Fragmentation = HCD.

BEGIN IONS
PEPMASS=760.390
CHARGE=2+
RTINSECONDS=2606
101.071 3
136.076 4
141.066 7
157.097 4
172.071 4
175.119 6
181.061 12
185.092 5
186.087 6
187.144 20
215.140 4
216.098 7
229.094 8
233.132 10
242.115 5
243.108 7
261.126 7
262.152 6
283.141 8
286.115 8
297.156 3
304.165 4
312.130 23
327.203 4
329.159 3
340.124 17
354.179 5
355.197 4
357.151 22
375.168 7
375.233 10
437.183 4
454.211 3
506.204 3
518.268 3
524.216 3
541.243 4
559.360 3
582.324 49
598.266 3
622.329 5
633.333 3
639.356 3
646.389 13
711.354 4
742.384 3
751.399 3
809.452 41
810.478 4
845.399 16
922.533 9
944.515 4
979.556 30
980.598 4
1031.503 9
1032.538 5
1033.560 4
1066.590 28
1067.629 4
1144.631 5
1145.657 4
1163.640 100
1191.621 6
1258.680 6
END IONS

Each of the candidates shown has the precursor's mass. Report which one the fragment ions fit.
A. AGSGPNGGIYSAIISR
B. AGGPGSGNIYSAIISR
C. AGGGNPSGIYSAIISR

AGGGNPSGIYSAIISR, candidate C.

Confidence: good, 90%
Fragment ions: 175.119 [y1], 262.152 [y2], 375.233 [y3], 559.360 [y5], 646.389 [y6], 809.452 [y7], 922.533 [y8], 979.556 [y9], 1066.590 [y10], 1163.640 [y11], 582.324 [y11++], 639.356 [y12++], 186.087 [b3], 243.108 [b4], 357.151 [b5], 454.211 [b6], 541.243 [b7], 598.266 [b8], 711.354 [b9], 340.124 [b5-NH3], 437.183 [b6-NH3], 524.216 [b7-NH3], 101.071 [a2], 329.159 [a5], 751.399 [precursor-H2O++], 157.097 [int(PS-CO)], 172.071 [int(GN)], 185.092 [int(PS)], 229.094 [int(GGN)], 242.115 [int(PSG)], 286.115 [int(GGGN)], 355.197 [int(PSGI)], 136.076 [immonium Y]